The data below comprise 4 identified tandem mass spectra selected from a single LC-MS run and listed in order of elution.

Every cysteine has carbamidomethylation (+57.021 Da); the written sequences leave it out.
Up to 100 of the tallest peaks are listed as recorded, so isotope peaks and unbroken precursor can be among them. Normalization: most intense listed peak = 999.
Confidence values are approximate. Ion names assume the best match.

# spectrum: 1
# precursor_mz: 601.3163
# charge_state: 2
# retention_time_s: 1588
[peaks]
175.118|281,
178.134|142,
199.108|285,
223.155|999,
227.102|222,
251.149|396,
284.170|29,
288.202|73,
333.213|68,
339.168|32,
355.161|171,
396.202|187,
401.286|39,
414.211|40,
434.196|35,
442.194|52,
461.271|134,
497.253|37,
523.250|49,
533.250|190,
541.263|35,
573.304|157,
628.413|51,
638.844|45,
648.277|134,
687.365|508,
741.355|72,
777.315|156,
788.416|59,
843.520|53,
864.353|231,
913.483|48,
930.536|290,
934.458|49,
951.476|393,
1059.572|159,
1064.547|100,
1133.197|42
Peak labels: y(3) 333.213, y(4) 461.271, y(6) 687.365, y(7) 788.416, y(8) 951.476, b(2) 251.149, b(3) 414.211, b(6) 741.355, b(3)-H2O 396.202, b(4)-H2O 497.253, a(2) 223.155, int(TP) 199.108, int(PE) 227.102, int(PEQ) 355.161, int(PEQS) 442.194, int(PEQSV) 541.263
Best candidate: HIYTPEQSVK
Confidence in the match: confident, 99%
PTMs: none | Formula: C54H84N14O17 | Error: +3.5 ppm | Backbone bonds with an ion: 5 of 9 | Protein's organism: Salmo salar
Probably mixed in: GDYSEDCTPR, 2+, precursor 600.23. Ions: y(1) 175.118, y(4) 533.250, y(5) 648.277, y(6) 777.315, y(7) 864.353

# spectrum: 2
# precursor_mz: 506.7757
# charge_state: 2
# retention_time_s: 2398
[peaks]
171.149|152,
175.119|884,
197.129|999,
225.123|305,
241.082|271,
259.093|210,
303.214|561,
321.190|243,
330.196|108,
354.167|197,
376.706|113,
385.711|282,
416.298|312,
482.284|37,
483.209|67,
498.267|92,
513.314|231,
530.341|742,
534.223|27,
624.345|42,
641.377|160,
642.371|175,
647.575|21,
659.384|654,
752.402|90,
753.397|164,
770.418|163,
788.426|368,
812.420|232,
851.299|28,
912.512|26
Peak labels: y(1) 175.119, y(2) 303.214, y(3) 416.298, y(4) 530.341, y(5) 659.384, y(5)^2+ 330.196, y(6) 788.426, b(2) 225.123, b(3) 354.167, b(4) 483.209, y(4)-NH3 513.314, y(5)-H2O 641.377, y(5)-H2O^2+ 321.190, y(6)-H2O 770.418, y(6)-H2O^2+ 385.711, a(2) 197.129, int(EE-H2O) 241.082, int(EE) 259.093
Best candidate: [Gln->pyro-Glu]-QLEENIKR
Confidence in the match: confident, 99%
PTMs: cyclisation to pyroglutamate on the N-terminus | Formula: C43H73N13O15 | Error: +1.9 ppm | Backbone bonds with an ion: 6 of 7 | Protein's organism: Salmo salar

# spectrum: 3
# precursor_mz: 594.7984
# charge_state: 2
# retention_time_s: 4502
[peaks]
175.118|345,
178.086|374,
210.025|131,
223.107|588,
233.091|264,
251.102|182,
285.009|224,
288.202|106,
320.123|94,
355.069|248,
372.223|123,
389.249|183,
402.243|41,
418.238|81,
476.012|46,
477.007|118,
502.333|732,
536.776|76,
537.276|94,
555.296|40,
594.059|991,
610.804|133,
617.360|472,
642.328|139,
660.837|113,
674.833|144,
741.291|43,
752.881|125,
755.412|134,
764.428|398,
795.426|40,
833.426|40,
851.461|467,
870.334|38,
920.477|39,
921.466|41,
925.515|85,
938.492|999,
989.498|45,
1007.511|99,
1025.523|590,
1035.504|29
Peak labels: y(1) 175.118, y(2) 288.202, y(3) 389.249, y(4) 502.333, y(5) 617.360, y(6) 764.428, y(7) 851.461, y(8) 938.492, y(9) 1025.523, b(2) 251.102, y(3)-NH3 372.223, y(8)-H2O 920.477, y(8)-NH3 921.466, y(9)-H2O 1007.511, b(2)-H2O 233.091, b(3)-H2O 320.123, a(2) 223.107
Best candidate: YSSSFDLTIR
Confidence in the match: confident, 99%
PTMs: none | Formula: C53H81N13O18 | Error: -0.0 ppm | Backbone bonds with an ion: 9 of 9 | Protein's organism: Salmo salar

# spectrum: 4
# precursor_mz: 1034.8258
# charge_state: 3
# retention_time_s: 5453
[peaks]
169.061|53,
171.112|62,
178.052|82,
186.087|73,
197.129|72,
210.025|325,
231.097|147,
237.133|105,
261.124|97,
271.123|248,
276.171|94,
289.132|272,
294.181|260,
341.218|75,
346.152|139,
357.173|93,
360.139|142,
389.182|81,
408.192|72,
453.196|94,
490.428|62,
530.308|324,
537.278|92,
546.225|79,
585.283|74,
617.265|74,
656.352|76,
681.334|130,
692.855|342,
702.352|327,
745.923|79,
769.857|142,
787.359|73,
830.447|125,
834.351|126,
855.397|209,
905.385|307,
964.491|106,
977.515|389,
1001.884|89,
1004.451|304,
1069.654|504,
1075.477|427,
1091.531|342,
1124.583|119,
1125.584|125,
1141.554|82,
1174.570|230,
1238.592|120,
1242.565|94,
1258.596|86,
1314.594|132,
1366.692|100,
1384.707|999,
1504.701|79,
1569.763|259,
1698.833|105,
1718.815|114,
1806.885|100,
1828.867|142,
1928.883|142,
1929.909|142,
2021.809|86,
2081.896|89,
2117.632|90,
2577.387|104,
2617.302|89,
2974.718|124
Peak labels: y(2) 294.181, y(3)^2+ 197.129, y(4) 530.308, y(6) 702.352, y(7) 830.447, y(8) 977.515, y(9) 1124.583, y(11) 1384.707, y(11)^2+ 692.855, y(13) 1569.763, y(14) 1698.833, y(16) 1928.883, b(2) 289.132, b(3) 346.152, b(7) 834.351, b(8) 905.385, b(8)^2+ 453.196, b(9) 1004.451, b(10) 1075.477, b(11) 1174.570, y(2)-H2O 276.171, y(11)-H2O 1366.692, b(2)-H2O 271.123, b(12)-NH3 1258.596, b(15)-NH3^2+ 787.359, int(GL) 171.112, int(GQ) 186.087, int(TE) 231.097, int(HV) 237.133, int(PY) 261.124, int(AVAV) 341.218, int(DAVA) 357.173, int(TEE) 360.139, int(QPY) 389.182, int(PYF) 408.192, y(9) isotope 1125.584
Best candidate: CKGLEMDAVAVTEEGQPYFFKGDHVFK
Confidence in the match: confident, 99%
PTMs: only the fixed ones | Formula: C140H208N34O42S2 | Error: -2.3 ppm | Backbone bonds with an ion: 17 of 26 | Protein's organism: Salmo salar

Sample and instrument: Species sampled: Salmo salar. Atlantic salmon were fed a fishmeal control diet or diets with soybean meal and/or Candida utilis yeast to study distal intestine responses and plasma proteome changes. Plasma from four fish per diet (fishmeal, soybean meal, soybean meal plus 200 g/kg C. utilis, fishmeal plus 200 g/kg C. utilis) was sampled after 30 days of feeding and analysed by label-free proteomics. Sample details: material: blood plasma. Enzymatic digestion was performed using trypsin. The instrument in this experiment was Q Exactive.